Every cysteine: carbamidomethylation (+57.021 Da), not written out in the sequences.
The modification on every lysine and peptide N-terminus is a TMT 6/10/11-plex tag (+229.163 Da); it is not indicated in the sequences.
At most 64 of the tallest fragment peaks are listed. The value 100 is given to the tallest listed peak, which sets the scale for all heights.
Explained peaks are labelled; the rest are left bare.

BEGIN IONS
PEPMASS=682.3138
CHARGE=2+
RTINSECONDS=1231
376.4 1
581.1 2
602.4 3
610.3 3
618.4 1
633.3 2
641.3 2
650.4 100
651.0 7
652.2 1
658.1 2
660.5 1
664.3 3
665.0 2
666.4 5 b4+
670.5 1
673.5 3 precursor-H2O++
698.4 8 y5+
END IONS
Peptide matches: {"SSM(ox)DSCLYR": "60%"}
Precursor neutral mass: 1362.613 Da

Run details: The sample was sourced from Homo sapiens. Sample details: run type: fraction series; strain: Jurkat; material: cells; health: T-cell acute lymphoblastic leukemia cell line; time: 4 hours; tmt channels: vehicle (DMSO) x3, ALV1 1 µM, ALV2 1 µM; fraction: 21. Digest: trypsin. Instrument: Orbitrap Fusion Lumos; fragmentation: CID. Fragment m/z values are accurate only to about 0.5.